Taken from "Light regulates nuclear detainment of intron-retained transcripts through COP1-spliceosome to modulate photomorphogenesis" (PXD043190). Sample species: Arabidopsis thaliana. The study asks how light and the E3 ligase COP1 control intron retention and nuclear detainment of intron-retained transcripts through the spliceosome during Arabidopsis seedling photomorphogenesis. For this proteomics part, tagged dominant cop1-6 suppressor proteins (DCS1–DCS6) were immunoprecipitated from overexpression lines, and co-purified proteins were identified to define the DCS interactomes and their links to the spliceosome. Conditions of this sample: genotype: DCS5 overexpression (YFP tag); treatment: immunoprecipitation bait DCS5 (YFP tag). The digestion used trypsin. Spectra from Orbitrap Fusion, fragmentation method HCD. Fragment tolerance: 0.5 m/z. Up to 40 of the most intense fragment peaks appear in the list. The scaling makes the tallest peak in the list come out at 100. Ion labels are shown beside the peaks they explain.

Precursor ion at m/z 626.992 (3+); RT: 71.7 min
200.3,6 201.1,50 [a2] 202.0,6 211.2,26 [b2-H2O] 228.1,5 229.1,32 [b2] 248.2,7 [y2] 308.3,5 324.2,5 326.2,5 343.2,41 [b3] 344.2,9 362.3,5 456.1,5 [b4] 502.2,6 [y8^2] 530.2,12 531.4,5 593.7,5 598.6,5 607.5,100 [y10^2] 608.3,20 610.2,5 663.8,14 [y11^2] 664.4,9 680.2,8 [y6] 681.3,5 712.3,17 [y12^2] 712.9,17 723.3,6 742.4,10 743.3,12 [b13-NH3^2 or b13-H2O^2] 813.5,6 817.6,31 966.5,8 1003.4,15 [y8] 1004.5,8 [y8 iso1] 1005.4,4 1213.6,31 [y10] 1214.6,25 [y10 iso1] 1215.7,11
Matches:
1. DLNLPLPLWHSSEETK (prob. 99%)
Modified residues: none
Bonds covered: 8 of 15
Measured neutral mass: 1877.954 Da
Residues the ladder does not order: D1-L2, P7-L8, W9-H10, S11-E14, T15-K16